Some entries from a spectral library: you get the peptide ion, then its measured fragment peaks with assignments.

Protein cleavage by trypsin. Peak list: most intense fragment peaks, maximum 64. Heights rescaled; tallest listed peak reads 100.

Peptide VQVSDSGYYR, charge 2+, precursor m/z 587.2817
117.103 1
129.103 1
136.076 1 "immonium Y"
175.120 2 "y_1"
211.108 3 "b_2-17"
228.135 9 "b_2"
321.157 2 "y_2-17"
480.261 2
528.740 3 "y_9-18^2"
558.266 4 "y_4"
573.316 1
592.310 2
645.300 36 "y_5"
658.299 10
747.001 1
760.327 10 "y_6"
837.433 2
847.358 47 "y_7"
862.457 4
928.409 4 "y_8-18"
931.387 3
946.427 100 "y_8"
1057.453 15 "y_9-17"
Confidence in the match: confident

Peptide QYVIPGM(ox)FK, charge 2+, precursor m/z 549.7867
120.081 8 "immonium F"
129.103 2 "y_1-18"
136.076 1 "immonium Y"
165.103 5
175.119 3
191.118 1
204.080 1
214.119 2
217.098 4
219.150 2
239.096 1
242.150 1
246.125 4
247.107 2
264.135 2 "a_2"
274.119 4 "b_2-18"
280.112 1
288.135 1
289.096 3
291.079 2
292.130 1 "b_2"
294.182 2 "y_2"
302.116 2
308.107 4
373.187 6 "b_3-18"
391.198 2 "b_3"
417.265 3
434.239 8 "y_4-64"
449.188 1
486.276 3 "b_4-18"
490.236 1
498.241 3 "y_4"
508.784 3
513.282 3
531.293 38 "y_5-64"
547.322 19
577.279 1
595.291 33 "y_5"
605.263 2
631.359 7
633.366 8
640.342 4 "b_6-18"
644.378 5 "y_6-64"
660.406 6
673.392 2
708.366 5
717.427 51
734.414 16
741.432 6
743.446 3 "y_7-64"
770.450 5
788.463 100
881.482 21
948.494 16
Confidence in the match: confident